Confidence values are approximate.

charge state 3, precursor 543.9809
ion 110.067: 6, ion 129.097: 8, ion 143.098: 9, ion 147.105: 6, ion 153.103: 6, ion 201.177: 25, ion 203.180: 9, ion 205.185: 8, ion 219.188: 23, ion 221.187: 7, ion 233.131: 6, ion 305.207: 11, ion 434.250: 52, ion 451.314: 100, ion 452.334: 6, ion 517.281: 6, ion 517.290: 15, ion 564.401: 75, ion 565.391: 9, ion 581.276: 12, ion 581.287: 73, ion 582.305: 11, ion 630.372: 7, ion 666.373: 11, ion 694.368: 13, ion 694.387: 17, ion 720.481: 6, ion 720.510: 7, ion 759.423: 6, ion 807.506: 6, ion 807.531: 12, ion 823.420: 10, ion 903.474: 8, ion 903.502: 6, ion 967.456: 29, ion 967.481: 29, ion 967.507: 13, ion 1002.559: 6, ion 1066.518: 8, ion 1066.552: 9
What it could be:
- (+304.21)-EM(+15.99)IESGVIK(+304.21)	0.99
Modifications: an iTRAQ 8-plex tag on the N-terminus, oxidation on M2 and an iTRAQ 8-plex tag on K9
Elemental formula: C57[13C]14H124N16[15N]2O22S
Monoisotopic mass: 1628.9269 Da
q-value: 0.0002
Marked peaks: y1+ = 451.314, y2+ = 564.401, y4+ = 720.481, y5+ = 807.531, b1+ = 434.250, b2+ = 581.287, b3+ = 694.368, b4+ = 823.420, b6+ = 967.481, b7+ = 1066.552, b2-CH4SO+ = 517.290, b3-CH4SO+ = 630.372, b6-CH4SO+ = 903.474, a3+ = 666.373

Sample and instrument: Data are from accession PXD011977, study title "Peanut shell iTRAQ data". Organism(s): Arachis hypogaea. Protein cleavage by trypsin. Spectrometer: TripleTOF 5600.